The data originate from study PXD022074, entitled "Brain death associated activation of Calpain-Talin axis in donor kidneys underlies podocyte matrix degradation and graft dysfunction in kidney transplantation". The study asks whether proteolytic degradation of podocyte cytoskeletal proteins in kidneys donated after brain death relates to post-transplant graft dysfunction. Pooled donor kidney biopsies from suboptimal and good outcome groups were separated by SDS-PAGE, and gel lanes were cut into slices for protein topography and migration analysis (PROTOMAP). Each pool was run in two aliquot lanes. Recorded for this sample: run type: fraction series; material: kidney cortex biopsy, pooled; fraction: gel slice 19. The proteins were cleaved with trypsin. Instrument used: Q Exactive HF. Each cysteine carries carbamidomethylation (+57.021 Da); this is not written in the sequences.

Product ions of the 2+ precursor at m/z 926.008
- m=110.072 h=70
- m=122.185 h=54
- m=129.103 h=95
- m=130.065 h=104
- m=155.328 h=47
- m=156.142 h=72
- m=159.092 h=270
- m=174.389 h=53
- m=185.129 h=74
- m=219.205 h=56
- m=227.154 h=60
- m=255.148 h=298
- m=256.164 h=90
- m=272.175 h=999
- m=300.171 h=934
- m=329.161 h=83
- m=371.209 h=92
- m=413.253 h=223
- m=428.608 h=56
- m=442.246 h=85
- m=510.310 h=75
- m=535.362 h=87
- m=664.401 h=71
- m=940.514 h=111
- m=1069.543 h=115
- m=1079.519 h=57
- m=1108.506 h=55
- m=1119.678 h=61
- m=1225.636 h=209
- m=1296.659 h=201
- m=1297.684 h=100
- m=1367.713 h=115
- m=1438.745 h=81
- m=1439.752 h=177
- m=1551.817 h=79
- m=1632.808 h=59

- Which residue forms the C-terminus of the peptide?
  K, lysine.

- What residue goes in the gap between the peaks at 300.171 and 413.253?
  The peaks are 113.082 apart, matching leucine or isoleucine (L/I) with residue mass 113.084.

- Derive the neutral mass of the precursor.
  First m/z − 1.00728, then × 2: 1850.001 Da.

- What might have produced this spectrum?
  WLLAAAGVEFEEKFIK
Assignment confidence: almost certain

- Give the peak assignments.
  129.103 [y1-H2O], 159.092 [Imm-W], 185.129 [int LA], 256.164 [int LAA], 272.175 [a2], 300.171 [b2], 413.253 [b3], 535.362 [y4], 664.401 [y5], 940.514 [y7], 1069.543 [y8], 1225.636 [y10], 1296.659 [y11], 1367.713 [y12], 1438.745 [y13], 1551.817 [y14]

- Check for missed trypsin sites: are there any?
  After K13; 1 in total.

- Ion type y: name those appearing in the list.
  y4, y5, y7, y8, y10, y11, y12, y13 and y14.

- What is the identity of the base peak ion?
  You are looking at a2 at m/z 272.175, which corresponds to the first 2 residues (WL), charge 1+, minus CO.